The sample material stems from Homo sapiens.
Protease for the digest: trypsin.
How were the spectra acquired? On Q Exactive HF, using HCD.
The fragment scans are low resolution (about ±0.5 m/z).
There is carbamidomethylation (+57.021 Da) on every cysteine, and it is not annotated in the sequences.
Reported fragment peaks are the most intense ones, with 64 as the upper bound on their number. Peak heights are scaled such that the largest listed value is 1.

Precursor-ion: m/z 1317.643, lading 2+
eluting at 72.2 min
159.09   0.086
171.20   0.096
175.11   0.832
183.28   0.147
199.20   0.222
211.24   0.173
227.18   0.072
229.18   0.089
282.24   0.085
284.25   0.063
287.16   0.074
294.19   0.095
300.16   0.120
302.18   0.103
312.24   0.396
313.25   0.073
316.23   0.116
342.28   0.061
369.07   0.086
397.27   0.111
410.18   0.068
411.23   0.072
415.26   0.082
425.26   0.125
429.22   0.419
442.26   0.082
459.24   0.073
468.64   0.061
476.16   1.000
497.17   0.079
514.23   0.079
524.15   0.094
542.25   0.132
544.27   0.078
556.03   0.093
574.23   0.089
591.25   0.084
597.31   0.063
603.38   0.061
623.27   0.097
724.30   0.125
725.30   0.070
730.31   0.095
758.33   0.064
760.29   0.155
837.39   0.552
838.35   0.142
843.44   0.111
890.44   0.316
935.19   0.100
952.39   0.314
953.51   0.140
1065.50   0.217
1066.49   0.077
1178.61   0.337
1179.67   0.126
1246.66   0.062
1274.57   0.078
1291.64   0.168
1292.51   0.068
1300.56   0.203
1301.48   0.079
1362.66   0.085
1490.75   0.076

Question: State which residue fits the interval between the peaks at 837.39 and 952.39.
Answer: A difference of 115.00 is observed; it matches aspartate (D), residue mass 115.03.

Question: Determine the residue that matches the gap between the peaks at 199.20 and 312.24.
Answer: Delta = 113.04; match: leucine or isoleucine (L/I) (residue mass 113.08).

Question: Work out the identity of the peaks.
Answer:
m/z 175.11: y1
m/z 623.27: y5
m/z 724.30: y6
m/z 837.39: y7
m/z 952.39: y8
m/z 1065.50: y9
m/z 1178.61: y10
m/z 1291.64: y11
m/z 1362.66: y12
m/z 1490.75: y13
m/z 199.20: b2
m/z 312.24: b3
m/z 425.26: b4
m/z 1274.57: y11-NH3
m/z 294.19: b3-H2O
m/z 171.20: a2
m/z 284.25: a3
m/z 397.27: a4
m/z 758.33: a8
m/z 725.30: y6 13C
m/z 838.35: y7 13C
m/z 1066.49: y9 13C
m/z 1179.67: y10 13C
m/z 1292.51: y11 13C

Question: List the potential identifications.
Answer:
* TPIIGSCGTQEQALLIDLTSNSCR [secure, 99%]

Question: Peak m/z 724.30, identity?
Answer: m/z 724.30 is identified as y6, representing the last 6 residues (TSNSCR), charge 1+.

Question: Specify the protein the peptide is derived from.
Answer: Golgin subfamily B member 1 (GOLGB1, Q14789), residues 3191 to 3214.